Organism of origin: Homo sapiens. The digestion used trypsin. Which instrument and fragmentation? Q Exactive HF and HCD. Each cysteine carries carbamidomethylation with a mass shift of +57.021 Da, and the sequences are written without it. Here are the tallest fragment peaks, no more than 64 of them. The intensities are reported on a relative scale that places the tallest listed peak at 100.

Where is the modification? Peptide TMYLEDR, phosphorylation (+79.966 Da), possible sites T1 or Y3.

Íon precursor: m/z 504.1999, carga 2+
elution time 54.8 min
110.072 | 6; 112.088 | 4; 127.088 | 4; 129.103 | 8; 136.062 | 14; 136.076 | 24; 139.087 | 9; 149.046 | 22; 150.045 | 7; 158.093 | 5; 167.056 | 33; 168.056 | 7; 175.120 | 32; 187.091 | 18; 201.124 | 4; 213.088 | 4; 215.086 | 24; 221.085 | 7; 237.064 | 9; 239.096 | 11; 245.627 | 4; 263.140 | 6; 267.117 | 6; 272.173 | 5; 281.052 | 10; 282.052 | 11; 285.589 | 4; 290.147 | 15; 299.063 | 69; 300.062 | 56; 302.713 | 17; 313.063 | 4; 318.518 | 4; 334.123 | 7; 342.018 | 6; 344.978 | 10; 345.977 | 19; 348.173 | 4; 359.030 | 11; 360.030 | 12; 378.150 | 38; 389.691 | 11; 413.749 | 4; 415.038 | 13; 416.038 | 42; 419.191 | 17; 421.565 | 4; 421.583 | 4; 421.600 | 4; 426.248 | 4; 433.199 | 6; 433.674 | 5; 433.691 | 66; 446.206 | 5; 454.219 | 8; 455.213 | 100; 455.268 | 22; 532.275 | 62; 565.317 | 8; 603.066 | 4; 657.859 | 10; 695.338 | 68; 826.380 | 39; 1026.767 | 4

The site is T1, that is, T[+79.9663]MYLEDR. There is a fit between y5^2 at 348.173, y5 at 695.338 and y6 at 826.380 and T1, and none between y5^2 at 348.173, y5 at 695.338 and y6 at 826.380 and Y3.

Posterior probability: 0.99
Marked peaks: 112.088 is imm R-NH3 | 136.076 is imm Y | 158.093 is y1-NH3 | 175.120 is y1 | 215.086 is b2-H3PO4 | 290.147 is y2 | 313.063 is b2 | 348.173 is y5^2 | 378.150 is b3-H3PO4 | 419.191 is y3 | 455.213 is p-H3PO4^2 | 532.275 is y4 | 695.338 is y5 | 826.380 is y6